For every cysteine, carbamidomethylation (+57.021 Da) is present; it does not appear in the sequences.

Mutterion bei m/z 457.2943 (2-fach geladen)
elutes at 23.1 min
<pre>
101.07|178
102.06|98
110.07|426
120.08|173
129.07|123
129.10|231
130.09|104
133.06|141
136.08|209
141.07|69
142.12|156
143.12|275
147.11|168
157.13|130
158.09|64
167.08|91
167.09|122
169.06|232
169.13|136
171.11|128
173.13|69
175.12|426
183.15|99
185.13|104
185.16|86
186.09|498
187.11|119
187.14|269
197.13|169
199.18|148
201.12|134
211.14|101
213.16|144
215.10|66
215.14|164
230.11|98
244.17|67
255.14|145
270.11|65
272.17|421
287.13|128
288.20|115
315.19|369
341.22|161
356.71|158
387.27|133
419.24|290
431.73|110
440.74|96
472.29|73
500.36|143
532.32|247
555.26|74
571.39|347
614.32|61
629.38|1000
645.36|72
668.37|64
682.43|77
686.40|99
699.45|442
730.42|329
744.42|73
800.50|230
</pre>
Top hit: ITQALVIR
Estimated probability: 99%
Competing matches: none
Chemical formula: C41H76N12O11; Theoretical neutral mass: 912.5757 Da; Mass error: -1.8 ppm; Bonds covered: 6 of 7; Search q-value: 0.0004; Neutral mass: 912.574 Da
Identified fragments: 101.07 [imm. Q], 158.09 [y1-17], 175.12 [y1], 187.14 [a2], 197.13 [b2-18], 215.14 [b2], 288.20 [y2], 387.27 [y3], 571.39 [y5], 682.43 [y6-17], 699.45 [y6], 800.50 [y7]

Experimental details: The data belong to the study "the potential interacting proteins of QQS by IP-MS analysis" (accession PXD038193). organism=Arabidopsis thaliana. Anthers at flower stages 12-15 were collected; proteins were immunoprecipitated via the FLAG or GFP tag and analysed by LC-MS/MS on an LTQ instrument. Conditions of this sample: material: anthers; time: flower stage 12-15; genotype: wild type; extract: anti-FLAG immunoprecipitation. Enzyme: trypsin. The fragmentation method was HCD, and the measurements were made on LTQ.